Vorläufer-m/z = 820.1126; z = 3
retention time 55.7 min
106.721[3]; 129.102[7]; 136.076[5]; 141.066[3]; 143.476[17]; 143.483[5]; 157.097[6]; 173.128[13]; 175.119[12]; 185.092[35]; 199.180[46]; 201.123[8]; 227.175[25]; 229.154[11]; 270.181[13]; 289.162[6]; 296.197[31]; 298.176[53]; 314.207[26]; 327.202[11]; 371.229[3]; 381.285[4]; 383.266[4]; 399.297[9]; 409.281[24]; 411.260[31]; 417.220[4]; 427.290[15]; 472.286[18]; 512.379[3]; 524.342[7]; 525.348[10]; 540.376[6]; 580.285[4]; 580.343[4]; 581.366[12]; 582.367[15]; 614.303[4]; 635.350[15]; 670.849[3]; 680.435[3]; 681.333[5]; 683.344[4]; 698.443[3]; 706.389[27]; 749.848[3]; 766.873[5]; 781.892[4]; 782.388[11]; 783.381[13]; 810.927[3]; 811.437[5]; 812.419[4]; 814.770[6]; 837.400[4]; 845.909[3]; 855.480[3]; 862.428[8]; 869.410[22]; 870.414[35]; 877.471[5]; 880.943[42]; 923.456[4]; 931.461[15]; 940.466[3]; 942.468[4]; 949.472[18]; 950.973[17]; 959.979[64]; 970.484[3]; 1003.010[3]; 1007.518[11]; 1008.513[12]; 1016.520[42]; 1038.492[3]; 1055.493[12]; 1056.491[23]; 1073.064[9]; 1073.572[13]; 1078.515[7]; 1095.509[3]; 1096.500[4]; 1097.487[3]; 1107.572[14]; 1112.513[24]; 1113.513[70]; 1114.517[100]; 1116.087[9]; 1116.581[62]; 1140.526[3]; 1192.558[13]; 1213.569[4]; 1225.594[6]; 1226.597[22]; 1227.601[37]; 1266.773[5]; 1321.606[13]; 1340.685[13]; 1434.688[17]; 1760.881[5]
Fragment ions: y2+ at 229.154; y4+ at 472.286; y5+ at 635.350; y6+ at 706.389; y8+ at 949.472; y9+ at 1078.515; y10+ at 1192.558; y11+ at 1321.606; y12+ at 1434.688; y13++ at 781.892; y15+ at 1760.881; y15++ at 880.943; y16++ at 931.461; y17++ at 959.979; y18++ at 1016.520; y19++ at 1073.064; y20++ at 1116.581; b2+ at 227.175; b3+ at 314.207; b4+ at 427.290; b5+ at 540.376; b7+ at 698.443; b12+ at 1266.773; y17-H2O++ at 950.973; y18-H2O++ at 1007.518; y20-H2O++ at 1107.572; b3-H2O+ at 296.197; b4-H2O+ at 409.281; b7-H2O+ at 680.435; a2+ at 199.180; a4+ at 399.297; a5+ at 512.379; internal IS-CO at 173.128; internal IS at 201.123; internal PTK at 327.202; internal KLE at 371.229; imm. Y at 136.076; y19++ 13C at 1073.572
ID: IISILGTPTKLENEQDAYSRPL
Conf.: confident
Other possibilities: none
Mods: none
Formula: C109H180N28O36
Error: +1.8 ppm
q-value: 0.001
Protein match: Condensin complex subunit 1 (dpy-28, Q9U2M1)
Protein's organism: Caenorhabditis elegans
Observed mass: 2457.316 Da
Cleavage: one end was not made by the enzyme
Order not fixed by the main ion series: P8-T9, Q15-D16, S19-R20, P21-L22

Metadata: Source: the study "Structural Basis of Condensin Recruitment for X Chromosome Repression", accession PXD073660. The sample originates from Caenorhabditis elegans. Digestion was done with trypsin. The mass spectrometer used for acquisition was Orbitrap Ascend.